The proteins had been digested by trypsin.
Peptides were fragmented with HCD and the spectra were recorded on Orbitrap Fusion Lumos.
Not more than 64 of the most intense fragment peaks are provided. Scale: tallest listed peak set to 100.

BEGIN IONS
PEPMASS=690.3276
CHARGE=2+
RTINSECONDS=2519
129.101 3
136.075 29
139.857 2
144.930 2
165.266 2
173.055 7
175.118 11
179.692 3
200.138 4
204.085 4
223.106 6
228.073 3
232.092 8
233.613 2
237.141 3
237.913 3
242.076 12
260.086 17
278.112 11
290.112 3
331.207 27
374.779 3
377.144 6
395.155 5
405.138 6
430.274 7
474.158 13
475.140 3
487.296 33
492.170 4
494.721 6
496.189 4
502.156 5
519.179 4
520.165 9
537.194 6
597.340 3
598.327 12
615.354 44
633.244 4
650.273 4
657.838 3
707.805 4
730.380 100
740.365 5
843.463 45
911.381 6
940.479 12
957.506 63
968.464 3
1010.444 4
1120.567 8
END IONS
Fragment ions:
  175.118 y1 +R
  331.207 y3 +GV
  430.274 y4 +V
  487.296 y5 +G
  615.354 y6 +Q
  730.380 y7 +D
  843.463 y8 +I
  957.506 y9 +N
  1120.567 y10 +Y
  173.055 b2 +DG
  260.086 b3 +S
  537.194 b5 +YN
  650.273 b6 +I
  598.327 y6-NH3
  940.479 y9-NH3
  242.076 b3-H2O
  405.138 b4-H2O
  519.179 b5-H2O
  520.165 b5-NH3
  633.244 b6-NH3
  232.092 a3
  278.112 int. YN
  136.075 imm(Y)
Proposed sequence: DGSYNIDQGVGVR - 99%
Mods: none | Elemental formula: C57H90N18O22 | Monoisotopic mass: 1378.6477 Da | Precursor mass error: -5.1 ppm | Share of listed intensity explained: 80% | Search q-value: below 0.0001